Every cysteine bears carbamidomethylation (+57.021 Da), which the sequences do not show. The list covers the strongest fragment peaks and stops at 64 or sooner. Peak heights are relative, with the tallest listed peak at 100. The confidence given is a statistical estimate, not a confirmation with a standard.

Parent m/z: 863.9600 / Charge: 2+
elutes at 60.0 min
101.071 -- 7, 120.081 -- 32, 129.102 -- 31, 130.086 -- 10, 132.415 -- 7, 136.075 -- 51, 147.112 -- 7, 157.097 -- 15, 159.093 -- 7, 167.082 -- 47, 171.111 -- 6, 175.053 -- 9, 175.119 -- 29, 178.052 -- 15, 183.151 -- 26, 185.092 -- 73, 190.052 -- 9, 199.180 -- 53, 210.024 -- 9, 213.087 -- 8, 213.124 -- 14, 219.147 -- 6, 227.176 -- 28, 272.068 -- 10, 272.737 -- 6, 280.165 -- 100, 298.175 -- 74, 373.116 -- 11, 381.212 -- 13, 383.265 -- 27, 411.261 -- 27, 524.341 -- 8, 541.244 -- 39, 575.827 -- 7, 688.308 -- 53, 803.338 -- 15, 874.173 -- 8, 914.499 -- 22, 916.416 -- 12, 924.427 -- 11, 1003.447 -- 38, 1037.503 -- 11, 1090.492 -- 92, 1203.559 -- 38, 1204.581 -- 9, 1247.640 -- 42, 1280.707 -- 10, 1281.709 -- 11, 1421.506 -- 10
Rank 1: ILPSLISSLDFCSFK (confidence 0.99)
Mods: only the fixed ones
Formula: C80H127N17O23S
Monoisotopic mass: 1725.9011 Da
Mass error: +2.5 ppm
Explained intensity: 58%
Cleavages seen: 11 of 14
Matched peaks: 147.112 [y1]; 381.212 [y3]; 541.244 [y4]; 688.308 [y5]; 803.338 [y6]; 916.416 [y7]; 1003.447 [y8]; 1090.492 [y9]; 1203.559 [y10]; 227.176 [b2]; 411.261 [b4]; 524.341 [b5]; 129.102 [y1-H2O]; 130.086 [y1-NH3]; 199.180 [a2]; 383.265 [a4]; 280.165 [internal-LPS-H2O]; 298.175 [internal-LPS]; 120.081 [Imm-F]

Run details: The analysed material came from Homo sapiens. Sample details: material: ejaculated spermatozoa. The peptides come from proteins digested with trypsin. Fragmentation = HCD.